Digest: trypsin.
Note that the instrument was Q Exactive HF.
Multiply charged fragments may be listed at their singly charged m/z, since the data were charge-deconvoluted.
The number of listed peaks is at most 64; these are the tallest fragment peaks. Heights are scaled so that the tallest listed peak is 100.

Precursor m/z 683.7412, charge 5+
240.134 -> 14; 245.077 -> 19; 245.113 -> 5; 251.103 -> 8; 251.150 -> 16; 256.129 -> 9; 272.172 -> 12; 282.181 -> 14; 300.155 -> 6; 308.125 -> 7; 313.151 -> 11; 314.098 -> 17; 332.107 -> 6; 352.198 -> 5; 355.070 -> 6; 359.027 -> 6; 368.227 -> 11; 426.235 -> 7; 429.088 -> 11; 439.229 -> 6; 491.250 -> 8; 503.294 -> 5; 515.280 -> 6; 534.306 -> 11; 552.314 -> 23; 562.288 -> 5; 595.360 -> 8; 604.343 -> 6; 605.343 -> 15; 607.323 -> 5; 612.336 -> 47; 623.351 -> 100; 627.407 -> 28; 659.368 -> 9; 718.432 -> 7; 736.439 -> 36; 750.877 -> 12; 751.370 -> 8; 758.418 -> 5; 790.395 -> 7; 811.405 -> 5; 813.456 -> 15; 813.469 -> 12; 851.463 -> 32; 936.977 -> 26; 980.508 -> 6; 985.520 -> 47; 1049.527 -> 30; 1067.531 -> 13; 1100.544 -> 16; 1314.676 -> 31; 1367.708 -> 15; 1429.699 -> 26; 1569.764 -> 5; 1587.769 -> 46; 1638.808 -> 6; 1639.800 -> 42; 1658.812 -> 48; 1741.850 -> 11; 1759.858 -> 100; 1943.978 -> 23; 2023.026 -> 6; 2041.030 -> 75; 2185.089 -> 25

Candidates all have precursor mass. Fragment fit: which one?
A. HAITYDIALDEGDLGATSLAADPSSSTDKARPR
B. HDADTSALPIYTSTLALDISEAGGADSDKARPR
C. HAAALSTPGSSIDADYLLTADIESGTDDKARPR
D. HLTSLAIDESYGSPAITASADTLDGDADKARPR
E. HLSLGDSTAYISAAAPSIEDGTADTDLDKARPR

D, which is HLTSLAIDESYGSPAITASADTLDGDADKARPR.

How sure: secure, 99%
Peak labels: 245.077 (internal DE) | 251.103 (internal SY) | 251.150 (b2) | 256.129 (internal SPA) | 272.172 (y2) | 282.181 (internal PAI) | 300.155 (internal AID) | 308.125 (internal SYG) | 313.151 (internal GSPA) | 314.098 (internal DES-H2O) | 332.107 (internal DES) | 352.198 (b3) | 426.235 (b8++) | 439.229 (b4) | 534.306 (b5-H2O) | 552.314 (b5) | 595.360 (a6) | 605.343 (b6-H2O) | 607.323 (y11++) | 623.351 (b6) | 627.407 (y5) | 718.432 (b7-H2O) | 736.439 (b7) | 750.877 (y14++) | 813.469 (y7) | 851.463 (b8) | 936.977 (y18++) | 980.508 (b9) | 985.520 (y9) | 1049.527 (b10-H2O) | 1067.531 (b10) | 1100.544 (y10) | 1314.676 (y12) | 1429.699 (y13) | 1569.764 (y15-H2O) | 1587.769 (y15) | 1658.812 (y16) | 1741.850 (y17-H2O) | 1759.858 (y17) | 1943.978 (y19) | 2023.026 (y20-H2O) | 2041.030 (y20) | 2185.089 (y22)